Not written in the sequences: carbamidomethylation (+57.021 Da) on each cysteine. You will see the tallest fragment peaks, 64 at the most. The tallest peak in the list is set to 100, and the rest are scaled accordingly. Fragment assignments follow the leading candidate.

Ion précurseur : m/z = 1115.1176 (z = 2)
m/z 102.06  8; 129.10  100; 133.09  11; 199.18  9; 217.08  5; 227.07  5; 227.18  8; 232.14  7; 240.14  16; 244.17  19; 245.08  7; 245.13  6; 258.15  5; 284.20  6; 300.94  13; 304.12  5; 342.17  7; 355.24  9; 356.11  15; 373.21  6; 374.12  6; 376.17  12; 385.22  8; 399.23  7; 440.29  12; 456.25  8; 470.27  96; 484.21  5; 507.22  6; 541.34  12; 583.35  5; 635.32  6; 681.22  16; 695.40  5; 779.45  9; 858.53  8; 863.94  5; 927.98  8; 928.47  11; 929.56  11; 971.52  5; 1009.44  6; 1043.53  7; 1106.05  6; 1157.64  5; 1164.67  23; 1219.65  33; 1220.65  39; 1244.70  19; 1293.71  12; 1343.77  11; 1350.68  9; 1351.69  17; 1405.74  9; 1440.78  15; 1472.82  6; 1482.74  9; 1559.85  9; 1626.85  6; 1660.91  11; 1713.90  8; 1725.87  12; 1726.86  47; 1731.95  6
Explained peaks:
- y1-H2O, 129.10
- y12, 1244.70
- y2, 244.17
- y5, 541.34
- y4, 440.29
- y16, 1660.91
- y9, 929.56
- y13, 1343.77
- a2, 199.18
- y15, 1559.85
- immonium E, 102.06
- b2, 227.18
- b4, 399.23
- y17, 1731.95
- b3, 284.20
- y14, 1472.82
Best candidate: LIGDVATSEVSEVAGFLTPVPK (confidence 0.99)
PTMs: none
Formula: C101H165N23O33
Calculated monoisotopic mass: 2228.1940 Da
Matched intensity: 30%
Bond coverage: 13 of 21
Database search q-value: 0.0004
Source protein: Bifunctional protein FolD (folD, A0A2R8A1L9)
Location: 239-260
Taxon: Carnobacterium divergens
Order not shown by the fragments: S11-V13, A14-L17, P19-V20, P21-K22

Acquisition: The sample: material: bacterial cells; medium: meat simulation medium; time: exponential growth phase. The proteins had been digested by trypsin. Instrument = Q Exactive HF-X; fragmentation = HCD.